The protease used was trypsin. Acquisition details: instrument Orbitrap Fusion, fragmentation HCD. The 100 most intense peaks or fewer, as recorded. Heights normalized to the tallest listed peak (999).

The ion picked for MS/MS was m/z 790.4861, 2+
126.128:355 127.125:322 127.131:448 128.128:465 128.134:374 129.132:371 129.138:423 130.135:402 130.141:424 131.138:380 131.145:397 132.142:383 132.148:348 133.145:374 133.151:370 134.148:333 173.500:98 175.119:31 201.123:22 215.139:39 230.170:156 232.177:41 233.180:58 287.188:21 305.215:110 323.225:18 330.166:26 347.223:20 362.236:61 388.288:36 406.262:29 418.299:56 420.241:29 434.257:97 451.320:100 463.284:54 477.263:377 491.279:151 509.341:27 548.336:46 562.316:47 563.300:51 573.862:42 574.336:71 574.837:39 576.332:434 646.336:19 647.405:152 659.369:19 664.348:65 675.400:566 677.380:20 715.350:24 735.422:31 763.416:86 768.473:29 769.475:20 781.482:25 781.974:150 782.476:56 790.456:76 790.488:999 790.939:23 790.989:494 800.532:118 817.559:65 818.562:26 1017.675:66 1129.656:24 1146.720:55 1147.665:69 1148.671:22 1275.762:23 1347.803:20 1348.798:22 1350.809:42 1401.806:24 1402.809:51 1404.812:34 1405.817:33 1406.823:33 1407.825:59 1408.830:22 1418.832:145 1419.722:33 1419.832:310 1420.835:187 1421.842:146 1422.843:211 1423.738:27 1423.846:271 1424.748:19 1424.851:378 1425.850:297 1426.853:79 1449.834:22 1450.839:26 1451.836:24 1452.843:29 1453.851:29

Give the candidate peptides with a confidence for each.
[+304.2071]-EETVPLRK[+304.2071]
Confidence in the match: 95%

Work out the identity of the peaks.
mz,ion
451.320,y1 +K[+304.2071]
817.559,y4 +PLR
1017.675,y6 +TV
509.341,y6++
1146.720,y7 +E
573.862,y7++
434.257,b1 +[+304.2071]-E
563.300,b2 +E
664.348,b3 +T
763.416,b4 +V
1129.656,b7 +PLR
800.532,y4-NH3
646.336,b3-H2O
406.262,a1
735.422,a4
781.482,precursor-H2O++
781.974,precursor-NH3++
790.488,precursor++
305.215,tag ion
126.128,reporter ion
127.125,reporter ion
127.131,reporter ion
128.128,reporter ion
128.134,reporter ion
129.132,reporter ion
129.138,reporter ion
130.135,reporter ion
130.141,reporter ion
131.138,reporter ion
131.145,reporter ion
132.142,reporter ion
132.148,reporter ion
133.145,reporter ion
133.151,reporter ion
134.148,reporter ion
782.476,precursor-NH3++ 13C
790.989,precursor++ 13C
818.562,y4 13C

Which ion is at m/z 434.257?
mz=434.257; ion=b1; description=the first residue (E), charge 1+

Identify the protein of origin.
Proteasome subunit beta type-1 (Psmb1, P18421), residues 232 to 239.